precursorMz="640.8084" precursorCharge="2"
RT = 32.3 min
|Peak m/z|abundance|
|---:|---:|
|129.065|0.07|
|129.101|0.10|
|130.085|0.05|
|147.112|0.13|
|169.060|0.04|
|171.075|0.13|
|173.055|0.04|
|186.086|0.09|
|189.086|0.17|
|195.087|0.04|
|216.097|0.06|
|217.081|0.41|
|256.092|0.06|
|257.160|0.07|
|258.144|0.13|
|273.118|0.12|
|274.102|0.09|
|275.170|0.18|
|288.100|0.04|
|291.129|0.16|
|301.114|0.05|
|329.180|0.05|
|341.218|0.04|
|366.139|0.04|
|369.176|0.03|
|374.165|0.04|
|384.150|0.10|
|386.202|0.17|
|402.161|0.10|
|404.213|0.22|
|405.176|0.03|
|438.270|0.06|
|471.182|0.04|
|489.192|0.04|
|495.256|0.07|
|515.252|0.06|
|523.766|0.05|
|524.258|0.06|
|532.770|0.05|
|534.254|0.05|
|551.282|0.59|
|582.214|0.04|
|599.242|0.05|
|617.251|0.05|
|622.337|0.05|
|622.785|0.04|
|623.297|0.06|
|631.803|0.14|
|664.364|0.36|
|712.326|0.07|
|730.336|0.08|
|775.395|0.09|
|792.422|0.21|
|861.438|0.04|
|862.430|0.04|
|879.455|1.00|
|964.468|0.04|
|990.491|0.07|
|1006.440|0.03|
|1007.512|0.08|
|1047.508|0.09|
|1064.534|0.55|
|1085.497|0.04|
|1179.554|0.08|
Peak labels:
| m/z | ion |
|---|---|
| 129.10 | y1-H2O |
| 130.09 | y1-NH3 |
| 147.11 | y1 |
| 173.06 | internal DG |
| 186.09 | internal GQ |
| 189.09 | a2 |
| 216.10 | internal QS |
| 217.08 | b2 |
| 256.09 | b3-H2O |
| 257.16 | y2-H2O |
| 258.14 | y2-NH3 |
| 273.12 | internal GQS |
| 274.10 | b3 |
| 275.17 | y2 |
| 301.11 | internal DGQ |
| 329.18 | internal SQI |
| 374.17 | a4 |
| 384.15 | b4-H2O |
| 386.20 | y3-H2O |
| 402.16 | b4 |
| 404.21 | y3 |
| 405.18 | internal FEQ |
| 471.18 | b5-H2O |
| 489.19 | b5 |
| 495.26 | y8-H2O(2+) |
| 523.77 | y9-H2O(2+) |
| 524.26 | y9-NH3(2+) |
| 532.77 | y9(2+) |
| 534.25 | y4-NH3 |
| 551.28 | y4 |
| 599.24 | b6-H2O |
| 617.25 | b6 |
| 631.80 | p-H2O(2+) |
| 664.36 | y5 |
| 712.33 | b7-H2O |
| 730.34 | b7 |
| 775.40 | y6-NH3 |
| 792.42 | y6 |
| 861.44 | y7-H2O |
| 862.43 | y7-NH3 |
| 879.46 | y7 |
| 990.49 | y8-NH3 |
| 1006.44 | b9 |
| 1007.51 | y8 |
| 1047.51 | y9-NH3 |
| 1064.53 | y9 |
| 1179.55 | y10 |
Likeliest peptide: TDGQSQIFEQK
Estimated confidence: 99%
Competing matches: n/a
Calculated mass: 1279.6044 Da
Error: -1.7 ppm
Matched intensity: 87%
Order not fixed by the main ion series: none

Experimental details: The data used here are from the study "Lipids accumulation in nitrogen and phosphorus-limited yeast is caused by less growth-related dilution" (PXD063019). Species listed for the study: Yarrowia lipolytica and Rhodotorula toruloides. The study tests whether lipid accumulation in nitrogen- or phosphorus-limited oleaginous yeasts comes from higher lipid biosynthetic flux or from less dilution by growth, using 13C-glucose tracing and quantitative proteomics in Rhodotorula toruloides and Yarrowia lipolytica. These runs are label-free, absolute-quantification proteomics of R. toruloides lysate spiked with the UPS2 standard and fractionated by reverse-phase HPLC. The sample: strain: IFO0880; material: cells; method: label-free data-dependent acquisition, Orbitrap Fusion Lumos. The protein sample was treated with trypsin for digestion. Peptides were fragmented with HCD.